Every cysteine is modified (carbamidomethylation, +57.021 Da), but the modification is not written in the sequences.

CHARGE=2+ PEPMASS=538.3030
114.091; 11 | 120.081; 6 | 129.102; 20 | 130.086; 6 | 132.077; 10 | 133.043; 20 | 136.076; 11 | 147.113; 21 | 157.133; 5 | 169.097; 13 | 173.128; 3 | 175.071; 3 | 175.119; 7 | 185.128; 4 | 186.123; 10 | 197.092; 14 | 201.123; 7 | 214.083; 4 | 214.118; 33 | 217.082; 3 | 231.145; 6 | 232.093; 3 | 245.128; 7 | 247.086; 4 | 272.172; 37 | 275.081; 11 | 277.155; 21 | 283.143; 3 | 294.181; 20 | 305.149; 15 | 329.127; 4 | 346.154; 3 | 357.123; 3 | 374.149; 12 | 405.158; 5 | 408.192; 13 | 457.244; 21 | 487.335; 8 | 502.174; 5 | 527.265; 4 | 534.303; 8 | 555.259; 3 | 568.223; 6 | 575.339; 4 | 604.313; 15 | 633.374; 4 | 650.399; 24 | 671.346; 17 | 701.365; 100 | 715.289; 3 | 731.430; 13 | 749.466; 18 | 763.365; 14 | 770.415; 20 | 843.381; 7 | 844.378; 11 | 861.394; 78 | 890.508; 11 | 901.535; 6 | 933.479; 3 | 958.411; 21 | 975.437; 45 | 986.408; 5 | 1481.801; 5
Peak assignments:
147.113 → y1
575.339 → y5
731.430 → y7
901.535 → y9
175.071 → b2
232.093 → b3
129.102 → y1-H2O
130.086 → y1-NH3
214.083 → b3-H2O
Assignment: SSGIGVLIDSK [high, 90%]
Monoisotopic mass: 1074.5921 Da | Error: -0.6 ppm | Intensity explained: 9% | Bond coverage: 5 of 10 | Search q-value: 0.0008 | Order not fixed by the main ion series: G5-V6, L7-S10

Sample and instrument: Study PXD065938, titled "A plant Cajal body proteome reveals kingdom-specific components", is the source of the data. Source species: Nicotiana benthamiana. Recorded for this sample: material: leaf nuclear fractions and isolated Cajal bodies; extract: fluorescence-activated sorted nuclei and particles, crosslink reversed; method: label-free, Orbitrap Exploris 480, top20 HCD; pooled peak list. enzyme=trypsin. Processing: isotope clusters collapsed and converted to charge 1; other peaks left as measured.